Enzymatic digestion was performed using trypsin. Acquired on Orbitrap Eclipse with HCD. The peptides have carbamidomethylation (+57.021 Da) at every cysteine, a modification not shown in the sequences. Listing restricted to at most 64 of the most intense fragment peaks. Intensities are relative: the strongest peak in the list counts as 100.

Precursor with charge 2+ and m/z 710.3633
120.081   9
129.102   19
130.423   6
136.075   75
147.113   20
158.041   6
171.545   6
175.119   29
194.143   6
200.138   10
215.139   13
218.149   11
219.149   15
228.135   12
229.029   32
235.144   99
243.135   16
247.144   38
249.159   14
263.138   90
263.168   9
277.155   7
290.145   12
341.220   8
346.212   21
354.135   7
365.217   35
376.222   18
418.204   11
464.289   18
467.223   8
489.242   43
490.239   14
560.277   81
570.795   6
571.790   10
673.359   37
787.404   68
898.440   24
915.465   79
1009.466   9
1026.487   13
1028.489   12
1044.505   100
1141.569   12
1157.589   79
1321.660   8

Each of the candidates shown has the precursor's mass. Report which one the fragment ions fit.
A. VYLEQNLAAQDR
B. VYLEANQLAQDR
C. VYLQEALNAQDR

Option A.

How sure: near certain
Ions assigned: 1044.505 (y9), 235.144 (a2), 263.138 (b2), 560.277 (y5), 915.465 (y8), 1157.589 (y10), 136.075 (Imm-Y), 787.404 (y7), 489.242 (y4), 673.359 (y6), 175.119 (y1), 898.440 (y8-NH3), 376.222 (b3), 243.135 (internal LE), 249.159 (internal YL-CO), 215.139 (internal LE-CO), 1026.487 (y9-H2O), 228.135 (internal NL), 290.145 (y2), 418.204 (y3), 200.138 (internal NL-CO), 277.155 (internal YL)